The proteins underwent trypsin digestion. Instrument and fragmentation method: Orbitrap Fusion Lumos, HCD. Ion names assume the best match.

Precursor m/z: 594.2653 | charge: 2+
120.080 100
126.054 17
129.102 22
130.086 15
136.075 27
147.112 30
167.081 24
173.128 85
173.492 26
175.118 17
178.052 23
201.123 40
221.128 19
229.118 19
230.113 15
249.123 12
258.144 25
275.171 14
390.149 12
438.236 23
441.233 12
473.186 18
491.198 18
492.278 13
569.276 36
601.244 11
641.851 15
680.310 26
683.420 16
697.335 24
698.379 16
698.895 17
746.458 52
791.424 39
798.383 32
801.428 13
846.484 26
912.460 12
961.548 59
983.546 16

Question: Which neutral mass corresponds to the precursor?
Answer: Using (m/z − 1.00728) × 2, the mass is 1186.516 Da.

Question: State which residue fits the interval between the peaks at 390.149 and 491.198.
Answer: Gap: 101.049 | Match: threonine (T) | Residue mass: 101.048

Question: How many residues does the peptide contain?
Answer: It contains 9 residues.

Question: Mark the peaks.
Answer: y1 +K = 147.112, y2 +Q = 275.171, y3 +Y = 438.236, y4 +M = 569.276, y5 +Q = 697.335, y6 +T = 798.383, b3 +(-17.03)-QMF = 390.149, b4 +T = 491.198, y1-18 = 129.102, y1-17 = 130.086, y2-17 = 258.144, y5-17 = 680.310, b4-18 = 473.186, b5-18 = 601.244, imm F = 120.080, imm Y = 136.075

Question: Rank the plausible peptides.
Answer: {"(-17.03)-QMFTQMYQK": 0.99}

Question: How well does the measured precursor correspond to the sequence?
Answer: Calculated m/z: 594.2648; error: +0.8 ppm.

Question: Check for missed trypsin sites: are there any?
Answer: None.

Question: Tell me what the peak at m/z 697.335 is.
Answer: m/z 697.335: y5, the last 5 residues (QMYQK), charge 1+.

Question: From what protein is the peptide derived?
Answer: Annexin A7 (Anxa7, Q07076), residues 431 to 439.